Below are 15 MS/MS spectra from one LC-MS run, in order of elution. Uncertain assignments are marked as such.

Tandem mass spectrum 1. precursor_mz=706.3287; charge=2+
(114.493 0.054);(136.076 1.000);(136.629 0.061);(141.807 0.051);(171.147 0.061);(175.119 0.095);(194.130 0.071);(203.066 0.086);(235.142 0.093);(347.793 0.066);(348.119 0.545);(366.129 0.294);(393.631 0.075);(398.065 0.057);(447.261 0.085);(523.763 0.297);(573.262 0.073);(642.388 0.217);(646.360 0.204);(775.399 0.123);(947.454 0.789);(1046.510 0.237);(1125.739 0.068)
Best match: no peptide assigned

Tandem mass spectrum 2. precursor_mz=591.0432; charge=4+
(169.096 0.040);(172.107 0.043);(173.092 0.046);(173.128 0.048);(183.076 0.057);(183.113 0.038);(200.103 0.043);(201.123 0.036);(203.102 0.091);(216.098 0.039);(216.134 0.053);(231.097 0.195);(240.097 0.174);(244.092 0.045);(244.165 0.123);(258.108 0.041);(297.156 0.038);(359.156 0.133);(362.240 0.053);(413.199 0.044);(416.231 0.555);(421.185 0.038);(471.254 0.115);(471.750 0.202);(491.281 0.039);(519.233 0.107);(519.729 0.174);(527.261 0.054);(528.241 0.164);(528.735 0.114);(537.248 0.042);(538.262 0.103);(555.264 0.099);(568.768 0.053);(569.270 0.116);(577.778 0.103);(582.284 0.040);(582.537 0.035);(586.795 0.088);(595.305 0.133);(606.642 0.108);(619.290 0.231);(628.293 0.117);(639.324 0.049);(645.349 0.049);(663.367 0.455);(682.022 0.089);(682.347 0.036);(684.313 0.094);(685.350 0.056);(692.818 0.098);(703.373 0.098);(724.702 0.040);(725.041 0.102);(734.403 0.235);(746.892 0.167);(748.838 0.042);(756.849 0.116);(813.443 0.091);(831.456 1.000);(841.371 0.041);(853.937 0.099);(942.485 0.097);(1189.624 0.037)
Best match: QAEDKTNANTVTEQPAATESKK
Probability correct: 0.90
Close rivals: none found
Modifications: none
Calculated monoisotopic mass: 2360.1456 Da
Peak labels:
(169.096 0.040) internal-PA;(172.107 0.043) a2;(173.092 0.046) internal-AT;(173.128 0.048) internal-TV-CO;(183.076 0.057) b2-NH3;(183.113 0.038) internal-TV-H2O;(200.103 0.043) b2;(201.123 0.036) internal-TV;(203.102 0.091) internal-TE-CO;(216.098 0.039) internal-TN;(216.134 0.053) internal-SK;(231.097 0.195) internal-TE;(240.097 0.174) internal-EQ-H2O;(244.092 0.045) n/a;(244.165 0.123) n/a;(258.108 0.041) internal-EQ;(297.156 0.038) internal-QPA;(359.156 0.133) internal-TEQ;(362.240 0.053) y3;(413.199 0.044) n/a;(416.231 0.555) y8²⁺;(421.185 0.038) b8-NH3²⁺;(471.254 0.115) y9-H2O²⁺;(471.750 0.202) y9-NH3²⁺;(491.281 0.039) y4;(519.233 0.107) n/a;(519.729 0.174) n/a;(527.261 0.054) n/a;(528.241 0.164) b10-H2O²⁺;(528.735 0.114) b10-NH3²⁺;(537.248 0.042) b10²⁺;(538.262 0.103) n/a;(555.264 0.099) n/a;(568.768 0.053) n/a;(569.270 0.116) n/a;(577.778 0.103) b11-H2O²⁺;(582.284 0.040) n/a;(582.537 0.035) n/a;(586.795 0.088) n/a;(595.305 0.133) y11²⁺;(606.642 0.108) n/a;(619.290 0.231) n/a;(628.293 0.117) b12-H2O²⁺;(639.324 0.049) n/a;(645.349 0.049) y6-H2O;(663.367 0.455) y6;(682.022 0.089) n/a;(682.347 0.036) n/a;(684.313 0.094) n/a;(685.350 0.056) n/a;(692.818 0.098) b13-H2O²⁺;(703.373 0.098) n/a;(724.702 0.040) n/a;(725.041 0.102) n/a;(734.403 0.235) y7;(746.892 0.167) n/a;(748.838 0.042) n/a;(756.849 0.116) b14-H2O²⁺;(813.443 0.091) y8-H2O;(831.456 1.000) y8;(841.371 0.041) b8-NH3;(853.937 0.099) n/a;(942.485 0.097) y9-NH3;(1189.624 0.037) n/a

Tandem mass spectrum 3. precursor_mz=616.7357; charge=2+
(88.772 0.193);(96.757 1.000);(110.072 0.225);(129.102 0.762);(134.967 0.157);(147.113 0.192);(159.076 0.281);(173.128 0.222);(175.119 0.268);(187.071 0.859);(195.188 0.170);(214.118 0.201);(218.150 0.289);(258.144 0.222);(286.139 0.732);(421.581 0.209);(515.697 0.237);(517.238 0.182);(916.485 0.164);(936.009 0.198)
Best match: none found

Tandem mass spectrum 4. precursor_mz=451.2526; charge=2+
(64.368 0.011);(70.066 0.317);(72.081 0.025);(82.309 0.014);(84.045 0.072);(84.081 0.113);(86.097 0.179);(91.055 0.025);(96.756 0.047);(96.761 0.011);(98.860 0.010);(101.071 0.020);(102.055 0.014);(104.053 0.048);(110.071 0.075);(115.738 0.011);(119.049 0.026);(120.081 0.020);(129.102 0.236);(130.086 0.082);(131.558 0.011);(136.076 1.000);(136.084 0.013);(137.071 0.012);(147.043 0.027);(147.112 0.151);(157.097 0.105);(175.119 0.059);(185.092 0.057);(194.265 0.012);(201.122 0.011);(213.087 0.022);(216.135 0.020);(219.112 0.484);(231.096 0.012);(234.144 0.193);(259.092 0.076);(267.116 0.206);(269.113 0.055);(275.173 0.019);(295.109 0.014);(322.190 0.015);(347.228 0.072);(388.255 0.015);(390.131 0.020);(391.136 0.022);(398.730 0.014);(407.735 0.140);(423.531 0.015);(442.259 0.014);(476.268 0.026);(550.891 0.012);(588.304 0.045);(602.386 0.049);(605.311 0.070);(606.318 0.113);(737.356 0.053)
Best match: SPDTIIQK
Probability correct: 0.85
Close rivals: none found
Modifications: none
Calculated monoisotopic mass: 900.4916 Da
Peak labels:
(64.368 0.011) n/a;(70.066 0.317) imm. P;(72.081 0.025) n/a;(82.309 0.014) n/a;(84.045 0.072) imm. Q-NH3;(84.081 0.113) imm. K-NH3;(86.097 0.179) imm. L/I;(91.055 0.025) n/a;(96.756 0.047) n/a;(96.761 0.011) n/a;(98.860 0.010) n/a;(101.071 0.020) imm. Q;(102.055 0.014) n/a;(104.053 0.048) n/a;(110.071 0.075) n/a;(115.738 0.011) n/a;(119.049 0.026) n/a;(120.081 0.020) n/a;(129.102 0.236) y1-H2O;(130.086 0.082) y1-NH3;(131.558 0.011) n/a;(136.076 1.000) n/a;(136.084 0.013) n/a;(137.071 0.012) n/a;(147.043 0.027) n/a;(147.112 0.151) y1;(157.097 0.105) a2;(175.119 0.059) n/a;(185.092 0.057) b2;(194.265 0.012) n/a;(201.122 0.011) n/a;(213.087 0.022) n/a;(216.135 0.020) n/a;(219.112 0.484) n/a;(231.096 0.012) n/a;(234.144 0.193) n/a;(259.092 0.076) n/a;(267.116 0.206) n/a;(269.113 0.055) n/a;(275.173 0.019) y2;(295.109 0.014) n/a;(322.190 0.015) n/a;(347.228 0.072) n/a;(388.255 0.015) y3;(390.131 0.020) n/a;(391.136 0.022) n/a;(398.730 0.014) y7-H2O²⁺;(407.735 0.140) y7²⁺;(423.531 0.015) n/a;(442.259 0.014) n/a;(476.268 0.026) n/a;(550.891 0.012) n/a;(588.304 0.045) n/a;(602.386 0.049) y5;(605.311 0.070) n/a;(606.318 0.113) n/a;(737.356 0.053) n/a

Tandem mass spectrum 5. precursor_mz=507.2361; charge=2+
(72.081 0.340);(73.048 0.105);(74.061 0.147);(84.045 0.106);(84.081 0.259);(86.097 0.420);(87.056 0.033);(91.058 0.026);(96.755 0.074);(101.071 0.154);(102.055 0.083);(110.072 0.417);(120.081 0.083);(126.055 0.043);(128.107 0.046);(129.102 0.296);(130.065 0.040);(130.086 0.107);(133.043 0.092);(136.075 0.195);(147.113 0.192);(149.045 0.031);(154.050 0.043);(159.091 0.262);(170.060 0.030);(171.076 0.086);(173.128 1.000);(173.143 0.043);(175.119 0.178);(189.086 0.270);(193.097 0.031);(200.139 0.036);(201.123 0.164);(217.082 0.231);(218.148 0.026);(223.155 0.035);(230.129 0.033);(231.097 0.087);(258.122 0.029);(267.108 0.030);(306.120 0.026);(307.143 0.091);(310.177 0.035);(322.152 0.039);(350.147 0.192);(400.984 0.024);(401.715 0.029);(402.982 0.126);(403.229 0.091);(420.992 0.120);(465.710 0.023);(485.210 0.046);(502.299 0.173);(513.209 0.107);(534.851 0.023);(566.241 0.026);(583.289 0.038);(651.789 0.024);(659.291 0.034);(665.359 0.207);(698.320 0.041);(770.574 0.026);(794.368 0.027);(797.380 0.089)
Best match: SEVDLC[+57.0215]YK
Probability correct: 0.75
Close rivals: none found
Peak labels:
(72.081 0.340) imm. V;(73.048 0.105) n/a;(74.061 0.147) n/a;(84.045 0.106) imm. E-H2O;(84.081 0.259) imm. K-NH3;(86.097 0.420) imm. L/I;(87.056 0.033) n/a;(91.058 0.026) n/a;(96.755 0.074) n/a;(101.071 0.154) n/a;(102.055 0.083) imm. E;(110.072 0.417) n/a;(120.081 0.083) n/a;(126.055 0.043) n/a;(128.107 0.046) n/a;(129.102 0.296) y1-H2O;(130.065 0.040) n/a;(130.086 0.107) y1-NH3;(133.043 0.092) imm. C(cam);(136.075 0.195) imm. Y;(147.113 0.192) y1;(149.045 0.031) n/a;(154.050 0.043) n/a;(159.091 0.262) n/a;(170.060 0.030) n/a;(171.076 0.086) n/a;(173.128 1.000) n/a;(173.143 0.043) n/a;(175.119 0.178) n/a;(189.086 0.270) a2;(193.097 0.031) n/a;(200.139 0.036) n/a;(201.123 0.164) n/a;(217.082 0.231) b2;(218.148 0.026) n/a;(223.155 0.035) n/a;(230.129 0.033) n/a;(231.097 0.087) n/a;(258.122 0.029) n/a;(267.108 0.030) n/a;(306.120 0.026) n/a;(307.143 0.091) n/a;(310.177 0.035) y2;(322.152 0.039) n/a;(350.147 0.192) n/a;(400.984 0.024) n/a;(401.715 0.029) n/a;(402.982 0.126) n/a;(403.229 0.091) n/a;(420.992 0.120) n/a;(465.710 0.023) n/a;(485.210 0.046) n/a;(502.299 0.173) n/a;(513.209 0.107) n/a;(534.851 0.023) n/a;(566.241 0.026) n/a;(583.289 0.038) y4;(651.789 0.024) n/a;(659.291 0.034) n/a;(665.359 0.207) n/a;(698.320 0.041) y5;(770.574 0.026) n/a;(794.368 0.027) n/a;(797.380 0.089) y6

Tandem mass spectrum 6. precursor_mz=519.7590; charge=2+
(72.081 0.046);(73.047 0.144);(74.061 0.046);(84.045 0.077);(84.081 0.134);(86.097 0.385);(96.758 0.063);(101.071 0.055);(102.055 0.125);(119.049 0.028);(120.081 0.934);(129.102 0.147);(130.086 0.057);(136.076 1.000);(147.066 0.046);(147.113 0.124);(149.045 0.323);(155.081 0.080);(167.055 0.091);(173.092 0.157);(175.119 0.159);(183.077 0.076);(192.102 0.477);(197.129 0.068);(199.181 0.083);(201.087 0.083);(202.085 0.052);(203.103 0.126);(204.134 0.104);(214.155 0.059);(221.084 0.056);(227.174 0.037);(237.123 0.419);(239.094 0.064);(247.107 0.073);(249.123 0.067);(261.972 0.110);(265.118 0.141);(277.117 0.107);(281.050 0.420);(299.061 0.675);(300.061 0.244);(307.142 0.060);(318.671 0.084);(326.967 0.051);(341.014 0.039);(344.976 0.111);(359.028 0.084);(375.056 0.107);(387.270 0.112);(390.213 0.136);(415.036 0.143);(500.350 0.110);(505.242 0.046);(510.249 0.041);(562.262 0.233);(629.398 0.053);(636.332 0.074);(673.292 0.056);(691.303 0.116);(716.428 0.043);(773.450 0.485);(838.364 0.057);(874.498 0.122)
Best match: KHPNGDAGSR
Probability correct: 0.60
Close rivals: none found
Peak labels:
(72.081 0.046) n/a;(73.047 0.144) n/a;(74.061 0.046) n/a;(84.045 0.077) n/a;(84.081 0.134) imm. K-NH3;(86.097 0.385) n/a;(96.758 0.063) n/a;(101.071 0.055) n/a;(102.055 0.125) n/a;(119.049 0.028) n/a;(120.081 0.934) n/a;(129.102 0.147) n/a;(130.086 0.057) n/a;(136.076 1.000) n/a;(147.066 0.046) n/a;(147.113 0.124) n/a;(149.045 0.323) n/a;(155.081 0.080) n/a;(167.055 0.091) n/a;(173.092 0.157) n/a;(175.119 0.159) y1;(183.077 0.076) n/a;(192.102 0.477) n/a;(197.129 0.068) n/a;(199.181 0.083) n/a;(201.087 0.083) n/a;(202.085 0.052) n/a;(203.103 0.126) n/a;(204.134 0.104) n/a;(214.155 0.059) n/a;(221.084 0.056) n/a;(227.174 0.037) n/a;(237.123 0.419) n/a;(239.094 0.064) n/a;(247.107 0.073) n/a;(249.123 0.067) n/a;(261.972 0.110) n/a;(265.118 0.141) n/a;(277.117 0.107) n/a;(281.050 0.420) n/a;(299.061 0.675) n/a;(300.061 0.244) n/a;(307.142 0.060) n/a;(318.671 0.084) n/a;(326.967 0.051) n/a;(341.014 0.039) n/a;(344.976 0.111) n/a;(359.028 0.084) n/a;(375.056 0.107) n/a;(387.270 0.112) n/a;(390.213 0.136) y4;(415.036 0.143) n/a;(500.350 0.110) n/a;(505.242 0.046) y5;(510.249 0.041) n/a;(562.262 0.233) y6;(629.398 0.053) n/a;(636.332 0.074) n/a;(673.292 0.056) n/a;(691.303 0.116) n/a;(716.428 0.043) n/a;(773.450 0.485) n/a;(838.364 0.057) n/a;(874.498 0.122) n/a
Probable second peptide in the scan: YTGSEILVR, 2+, precursor 519.28. Ions: 265.118 b2, 387.270 y3, 629.398 y5, 716.428 y6, 773.450 y7, 874.498 y8

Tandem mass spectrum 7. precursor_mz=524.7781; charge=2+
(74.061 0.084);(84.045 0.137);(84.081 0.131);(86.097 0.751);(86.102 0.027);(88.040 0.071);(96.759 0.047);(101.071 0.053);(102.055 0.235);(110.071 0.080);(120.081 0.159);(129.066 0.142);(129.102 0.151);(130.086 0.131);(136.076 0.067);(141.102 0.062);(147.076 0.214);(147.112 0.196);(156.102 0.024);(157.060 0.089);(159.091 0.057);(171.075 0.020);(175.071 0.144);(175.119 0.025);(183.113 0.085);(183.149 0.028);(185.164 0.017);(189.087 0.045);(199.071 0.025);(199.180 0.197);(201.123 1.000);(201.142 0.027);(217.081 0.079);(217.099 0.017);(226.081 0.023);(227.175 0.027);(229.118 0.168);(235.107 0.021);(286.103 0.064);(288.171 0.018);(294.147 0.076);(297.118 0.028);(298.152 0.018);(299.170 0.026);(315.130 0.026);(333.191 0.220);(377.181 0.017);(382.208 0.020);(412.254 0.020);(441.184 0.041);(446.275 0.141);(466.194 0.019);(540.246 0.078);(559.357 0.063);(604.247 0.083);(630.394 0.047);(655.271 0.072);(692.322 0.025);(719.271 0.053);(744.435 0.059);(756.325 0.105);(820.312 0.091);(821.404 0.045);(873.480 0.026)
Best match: SSENAILWK picked at isotope +1
Probability correct: 0.90
Close rivals: none found
Modifications: none
Calculated monoisotopic mass: 1046.5397 Da
Peak labels:
(74.061 0.084) n/a;(84.045 0.137) imm. E-H2O;(84.081 0.131) imm. K-NH3;(86.097 0.751) imm. L/I;(86.102 0.027) n/a;(88.040 0.071) n/a;(96.759 0.047) n/a;(101.071 0.053) n/a;(102.055 0.235) imm. E;(110.071 0.080) n/a;(120.081 0.159) n/a;(129.066 0.142) n/a;(129.102 0.151) y1-H2O;(130.086 0.131) y1-NH3;(136.076 0.067) n/a;(141.102 0.062) n/a;(147.076 0.214) a2;(147.112 0.196) y1;(156.102 0.024) n/a;(157.060 0.089) b2-H2O;(159.091 0.057) imm. W;(171.075 0.020) n/a;(175.071 0.144) b2;(175.119 0.025) n/a;(183.113 0.085) n/a;(183.149 0.028) n/a;(185.164 0.017) n/a;(189.087 0.045) n/a;(199.071 0.025) n/a;(199.180 0.197) n/a;(201.123 1.000) n/a;(201.142 0.027) n/a;(217.081 0.079) n/a;(217.099 0.017) n/a;(226.081 0.023) n/a;(227.175 0.027) n/a;(229.118 0.168) n/a;(235.107 0.021) n/a;(286.103 0.064) b3-H2O;(288.171 0.018) n/a;(294.147 0.076) n/a;(297.118 0.028) internal-ENA-H2O;(298.152 0.018) n/a;(299.170 0.026) internal-NAI;(315.130 0.026) internal-ENA;(333.191 0.220) y2;(377.181 0.017) n/a;(382.208 0.020) n/a;(412.254 0.020) internal-NAIL;(441.184 0.041) n/a;(446.275 0.141) y3;(466.194 0.019) n/a;(540.246 0.078) n/a;(559.357 0.063) y4;(604.247 0.083) n/a;(630.394 0.047) y5;(655.271 0.072) n/a;(692.322 0.025) n/a;(719.271 0.053) n/a;(744.435 0.059) y6;(756.325 0.105) n/a;(820.312 0.091) n/a;(821.404 0.045) n/a;(873.480 0.026) y7

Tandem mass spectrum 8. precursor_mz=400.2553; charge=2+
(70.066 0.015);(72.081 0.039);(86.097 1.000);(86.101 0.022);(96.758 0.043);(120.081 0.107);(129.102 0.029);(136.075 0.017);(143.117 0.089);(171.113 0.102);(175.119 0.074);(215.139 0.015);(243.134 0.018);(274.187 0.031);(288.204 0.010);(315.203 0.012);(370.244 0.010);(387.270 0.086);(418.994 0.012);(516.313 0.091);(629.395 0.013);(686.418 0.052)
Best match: LGLELVR
Probability correct: 0.95
Close rivals: none found
Modifications: none
Calculated monoisotopic mass: 798.4963 Da
Peak labels:
(70.066 0.015) n/a;(72.081 0.039) imm. V;(86.097 1.000) imm. L/I;(86.101 0.022) n/a;(96.758 0.043) n/a;(120.081 0.107) n/a;(129.102 0.029) n/a;(136.075 0.017) n/a;(143.117 0.089) a2;(171.113 0.102) b2;(175.119 0.074) y1;(215.139 0.015) internal-LE-CO;(243.134 0.018) internal-LE;(274.187 0.031) y2;(288.204 0.010) n/a;(315.203 0.012) y5²⁺;(370.244 0.010) y3-NH3;(387.270 0.086) y3;(418.994 0.012) n/a;(516.313 0.091) y4;(629.395 0.013) y5;(686.418 0.052) y6

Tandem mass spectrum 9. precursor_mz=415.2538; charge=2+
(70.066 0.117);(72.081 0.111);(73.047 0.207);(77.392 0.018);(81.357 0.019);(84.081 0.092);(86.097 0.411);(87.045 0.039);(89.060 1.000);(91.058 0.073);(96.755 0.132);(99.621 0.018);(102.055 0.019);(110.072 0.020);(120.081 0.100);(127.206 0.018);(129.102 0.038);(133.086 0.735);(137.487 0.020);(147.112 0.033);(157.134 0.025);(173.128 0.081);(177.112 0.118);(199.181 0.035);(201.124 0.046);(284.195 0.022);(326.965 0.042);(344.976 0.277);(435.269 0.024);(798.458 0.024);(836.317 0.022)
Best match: no reliable match

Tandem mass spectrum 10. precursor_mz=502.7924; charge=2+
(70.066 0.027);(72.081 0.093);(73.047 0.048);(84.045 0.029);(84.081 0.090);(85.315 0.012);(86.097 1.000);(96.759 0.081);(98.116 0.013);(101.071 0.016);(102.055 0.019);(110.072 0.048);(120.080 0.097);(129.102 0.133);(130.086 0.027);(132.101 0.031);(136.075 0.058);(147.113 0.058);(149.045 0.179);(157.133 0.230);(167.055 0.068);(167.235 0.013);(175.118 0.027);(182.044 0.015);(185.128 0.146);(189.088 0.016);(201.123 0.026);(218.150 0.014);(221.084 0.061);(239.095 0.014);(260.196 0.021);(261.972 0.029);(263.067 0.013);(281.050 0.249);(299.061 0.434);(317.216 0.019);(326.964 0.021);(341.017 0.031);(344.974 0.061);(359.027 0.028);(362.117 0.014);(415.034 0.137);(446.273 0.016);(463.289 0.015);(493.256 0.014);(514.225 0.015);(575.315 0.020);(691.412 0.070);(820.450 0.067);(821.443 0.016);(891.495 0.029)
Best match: no confident match

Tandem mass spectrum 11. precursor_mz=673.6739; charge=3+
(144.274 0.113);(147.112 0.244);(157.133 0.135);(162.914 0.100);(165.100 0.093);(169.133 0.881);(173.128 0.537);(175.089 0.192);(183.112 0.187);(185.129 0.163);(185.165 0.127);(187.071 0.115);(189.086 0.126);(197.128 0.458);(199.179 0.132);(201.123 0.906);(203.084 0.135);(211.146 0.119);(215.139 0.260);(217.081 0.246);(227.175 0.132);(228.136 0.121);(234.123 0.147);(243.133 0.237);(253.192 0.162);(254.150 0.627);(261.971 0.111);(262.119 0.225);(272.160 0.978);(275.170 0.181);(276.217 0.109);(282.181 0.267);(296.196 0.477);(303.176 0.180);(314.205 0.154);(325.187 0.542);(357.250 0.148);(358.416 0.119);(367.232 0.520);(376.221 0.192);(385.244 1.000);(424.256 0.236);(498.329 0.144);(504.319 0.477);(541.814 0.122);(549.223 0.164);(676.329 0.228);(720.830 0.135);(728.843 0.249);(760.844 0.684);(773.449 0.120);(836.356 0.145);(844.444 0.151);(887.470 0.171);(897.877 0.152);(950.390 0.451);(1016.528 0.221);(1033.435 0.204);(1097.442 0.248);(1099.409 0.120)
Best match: no reliable match

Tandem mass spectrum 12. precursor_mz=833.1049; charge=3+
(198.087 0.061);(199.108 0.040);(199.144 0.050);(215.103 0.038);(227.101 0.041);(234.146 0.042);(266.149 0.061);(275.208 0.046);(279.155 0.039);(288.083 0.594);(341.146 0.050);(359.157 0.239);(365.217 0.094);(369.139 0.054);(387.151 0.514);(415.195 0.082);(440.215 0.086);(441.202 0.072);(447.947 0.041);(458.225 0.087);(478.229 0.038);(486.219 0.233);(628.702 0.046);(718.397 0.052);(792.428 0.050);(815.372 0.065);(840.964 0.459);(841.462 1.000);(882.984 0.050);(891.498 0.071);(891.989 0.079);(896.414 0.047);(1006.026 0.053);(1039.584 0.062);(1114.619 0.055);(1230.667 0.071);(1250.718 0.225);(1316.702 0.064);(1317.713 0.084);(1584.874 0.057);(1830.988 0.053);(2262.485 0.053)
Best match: not identified

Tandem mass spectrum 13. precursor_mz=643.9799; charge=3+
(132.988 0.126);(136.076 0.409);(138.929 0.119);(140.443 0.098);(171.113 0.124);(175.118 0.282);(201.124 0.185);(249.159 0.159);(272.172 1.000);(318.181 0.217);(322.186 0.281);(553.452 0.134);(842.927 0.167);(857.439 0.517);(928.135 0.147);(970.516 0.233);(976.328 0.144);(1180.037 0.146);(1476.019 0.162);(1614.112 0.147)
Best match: unassigned

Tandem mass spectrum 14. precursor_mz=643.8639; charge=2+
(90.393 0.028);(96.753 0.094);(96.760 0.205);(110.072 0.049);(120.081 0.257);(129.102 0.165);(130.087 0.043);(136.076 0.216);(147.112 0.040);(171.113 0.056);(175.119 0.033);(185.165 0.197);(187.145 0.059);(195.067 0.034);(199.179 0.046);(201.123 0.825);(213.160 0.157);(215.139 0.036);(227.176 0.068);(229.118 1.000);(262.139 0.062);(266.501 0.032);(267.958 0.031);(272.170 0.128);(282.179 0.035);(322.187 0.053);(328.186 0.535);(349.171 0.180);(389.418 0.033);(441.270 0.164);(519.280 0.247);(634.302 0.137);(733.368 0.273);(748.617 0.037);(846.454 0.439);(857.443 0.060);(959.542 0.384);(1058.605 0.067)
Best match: unknown

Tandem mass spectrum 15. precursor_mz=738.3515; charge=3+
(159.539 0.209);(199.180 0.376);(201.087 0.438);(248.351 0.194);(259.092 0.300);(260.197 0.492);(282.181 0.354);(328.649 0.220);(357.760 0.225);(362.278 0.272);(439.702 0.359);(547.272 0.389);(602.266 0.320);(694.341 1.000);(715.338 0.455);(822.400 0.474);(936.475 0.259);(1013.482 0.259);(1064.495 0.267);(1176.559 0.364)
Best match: no confident match

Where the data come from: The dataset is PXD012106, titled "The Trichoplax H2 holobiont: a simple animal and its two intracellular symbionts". Sample organism: Trichoplax sp. H2. Sample conditions: material: whole animals. Digestion of the proteins employed trypsin. For these measurements the instrument was Q Exactive and fragmentation was done by HCD.